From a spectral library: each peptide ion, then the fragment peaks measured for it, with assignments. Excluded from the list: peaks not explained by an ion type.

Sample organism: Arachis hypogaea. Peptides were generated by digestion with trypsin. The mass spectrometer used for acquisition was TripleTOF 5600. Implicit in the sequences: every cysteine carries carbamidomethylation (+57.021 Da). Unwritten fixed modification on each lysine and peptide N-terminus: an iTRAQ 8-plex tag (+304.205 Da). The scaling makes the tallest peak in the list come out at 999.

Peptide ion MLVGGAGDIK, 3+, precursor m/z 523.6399
129.067=109 "int(GA)"
244.092=98 "int(AGD)"
408.258=192 "a_1"
436.250=999 "b_1"
451.317=942 "y_1"
521.341=159 "a_2"
549.334=794 "b_2"
564.403=262 "y_2"
648.401=231 "b_3"
679.433=71 "y_3"
705.430=98 "b_4"
762.439=284 "b_5"
921.523=71 "y_7"
1005.551=96 "b_8"
Reliability: very strong

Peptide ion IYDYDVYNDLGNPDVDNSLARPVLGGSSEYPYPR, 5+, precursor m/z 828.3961
136.076=999 "Y immonium"
175.119=98 "y_1"
185.094=95 "int(PD-CO)"
201.123=108 "int(SL)"
213.087=224 "int(PD)"
230.078=121 "int(ND)"
255.145=265 "y_2-NH3"
272.171=204 "y_2"
305.211=149 "tag ion"
390.295=88 "a_1"
418.296=513 "b_1"
427.184=113 "int(PDVD)"
532.289=735 "y_4"
581.349=133 "b_2"
695.343=257 "y_5"
696.397=259 "b_3"
974.466=779 "b_5"
982.010=114 "y_18++"
1073.547=327 "b_6"
1112.497=77 "y_10"
1195.075=80 "y_22++"
1421.687=101 "y_13"
1648.846=103 "y_15"
1848.933=84 "y_17"
2078.051=98 "y_19"
2292.094=75 "y_21"
Reliability: very strong